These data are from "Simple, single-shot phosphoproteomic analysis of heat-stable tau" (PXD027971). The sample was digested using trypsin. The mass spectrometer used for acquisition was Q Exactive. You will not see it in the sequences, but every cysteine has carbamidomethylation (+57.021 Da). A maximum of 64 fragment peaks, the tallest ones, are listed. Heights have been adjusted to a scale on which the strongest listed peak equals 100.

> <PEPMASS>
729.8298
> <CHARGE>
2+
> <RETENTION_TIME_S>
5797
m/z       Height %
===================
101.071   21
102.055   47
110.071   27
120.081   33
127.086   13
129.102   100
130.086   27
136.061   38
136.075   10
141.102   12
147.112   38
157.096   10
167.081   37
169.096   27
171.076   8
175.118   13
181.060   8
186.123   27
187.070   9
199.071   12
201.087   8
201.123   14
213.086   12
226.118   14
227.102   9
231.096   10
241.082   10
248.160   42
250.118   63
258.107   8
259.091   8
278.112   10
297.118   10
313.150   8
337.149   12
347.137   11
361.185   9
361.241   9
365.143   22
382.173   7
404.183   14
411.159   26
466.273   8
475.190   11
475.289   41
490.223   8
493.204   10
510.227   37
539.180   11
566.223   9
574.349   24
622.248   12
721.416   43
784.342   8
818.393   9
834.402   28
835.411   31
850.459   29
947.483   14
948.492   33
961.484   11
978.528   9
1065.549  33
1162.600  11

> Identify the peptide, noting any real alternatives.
{"ES[+79.9663]PSQEFVNITK": "99%"}

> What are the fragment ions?
y1-H2O = 129.102 | a1 = 102.055 | y6 = 721.416 | y2 = 248.160 | y4 = 475.289 | y1 = 147.112 | y9 = 1065.549 | Imm-F = 120.081 | y7 = 850.459 | y1-NH3 = 130.086 | y5 = 574.349 | Imm-Q = 101.071 | b2-H3PO4 = 199.071 | y10 = 1162.600 | y8-NH3 = 961.484 | internal FVN = 361.185 | y8 = 978.528 | y3 = 361.241 | internal PSQ = 313.150 | internal EFVN = 490.223

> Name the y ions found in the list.
y1, y2, y3, y4, y5, y6, y7, y8, y9 and y10.